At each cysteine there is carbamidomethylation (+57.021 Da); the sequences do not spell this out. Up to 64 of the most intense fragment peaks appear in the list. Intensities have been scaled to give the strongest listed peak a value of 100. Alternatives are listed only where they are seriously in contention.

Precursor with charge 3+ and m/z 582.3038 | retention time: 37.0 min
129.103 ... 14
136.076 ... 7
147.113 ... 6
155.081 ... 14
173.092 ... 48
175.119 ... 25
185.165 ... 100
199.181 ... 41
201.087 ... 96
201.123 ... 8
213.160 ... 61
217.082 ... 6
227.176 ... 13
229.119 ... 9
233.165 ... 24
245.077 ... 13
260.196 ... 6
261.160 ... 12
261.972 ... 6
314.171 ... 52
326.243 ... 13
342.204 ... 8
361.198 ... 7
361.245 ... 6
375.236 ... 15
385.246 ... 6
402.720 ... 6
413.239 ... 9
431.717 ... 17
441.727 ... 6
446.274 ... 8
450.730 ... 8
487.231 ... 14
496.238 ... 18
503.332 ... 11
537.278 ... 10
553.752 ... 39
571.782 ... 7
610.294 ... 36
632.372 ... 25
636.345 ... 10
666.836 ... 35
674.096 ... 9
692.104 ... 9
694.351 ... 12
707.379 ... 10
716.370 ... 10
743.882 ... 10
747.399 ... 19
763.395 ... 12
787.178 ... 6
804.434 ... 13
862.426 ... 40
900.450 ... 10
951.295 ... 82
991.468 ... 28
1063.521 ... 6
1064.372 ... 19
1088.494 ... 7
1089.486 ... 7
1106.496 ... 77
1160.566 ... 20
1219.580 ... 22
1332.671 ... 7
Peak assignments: 173.092 (a2); 175.119 (y1); 185.165 (internal-LV-CO); 199.181 (internal-LI-CO); 201.087 (b2); 201.123 (internal-SL); 213.160 (internal-LV); 217.082 (internal-DE-CO); 227.176 (internal-LI); 229.119 (internal-ID); 245.077 (internal-DE); 314.171 (b3); 326.243 (internal-LVL); 342.204 (internal-ELV); 375.236 (y3); 385.246 (a4); 413.239 (b4); 431.717 (y7++); 487.231 (y8-H2O++); 496.238 (y8++); 503.332 (y4); 553.752 (y9++); 610.294 (y10++); 632.372 (y5); 666.836 (y11++); 716.370 (y12++); 747.399 (y6); 862.426 (y7); 991.468 (y8); 1088.494 (y9-H2O); 1106.496 (y9); 1219.580 (y10); 1332.671 (y11)
Assignment: AELVLIDEDDEKSLR (0.99)
PTMs: none | Precursor mass error: +0.3 ppm | Intensity explained: 71% | Bonds covered: 12 of 14 | Observed mass: 1743.890 Da

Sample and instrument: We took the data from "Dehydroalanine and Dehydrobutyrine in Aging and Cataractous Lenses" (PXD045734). organism=Homo sapiens. The protease here was trypsin. For these measurements the instrument was Q Exactive and fragmentation was done by HCD.